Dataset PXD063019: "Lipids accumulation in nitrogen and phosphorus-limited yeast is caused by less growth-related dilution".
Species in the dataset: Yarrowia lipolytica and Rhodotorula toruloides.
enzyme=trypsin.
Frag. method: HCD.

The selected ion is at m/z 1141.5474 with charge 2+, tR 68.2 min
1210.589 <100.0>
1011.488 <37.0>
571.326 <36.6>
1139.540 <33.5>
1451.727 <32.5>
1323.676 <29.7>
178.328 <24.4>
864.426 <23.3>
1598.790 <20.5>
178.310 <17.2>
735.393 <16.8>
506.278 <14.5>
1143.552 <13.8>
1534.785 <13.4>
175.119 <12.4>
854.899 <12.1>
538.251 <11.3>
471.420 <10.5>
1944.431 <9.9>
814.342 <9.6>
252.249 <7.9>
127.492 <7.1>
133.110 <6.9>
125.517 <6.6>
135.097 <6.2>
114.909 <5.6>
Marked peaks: y1 +R (175.119), y4 +SLM (506.278), y6 +TQ (735.393), y7 +E (864.426), y8 +F (1011.488), y9 +Q (1139.540), y10 +A (1210.589), y11 +I (1323.676), y12 +Q (1451.727), y13 +M(ox) (1598.790), b11 (1143.552), y14-H2O 2+ (854.899), b8-NH3 (814.342)
Best match: AAGDLQQM(ox)QIAQFETQSLMR
Posterior probability: 0.99
Modifications: oxidation on M8; Elemental formula: C95H156N28O33S2; Calculated monoisotopic mass: 2281.0831 Da; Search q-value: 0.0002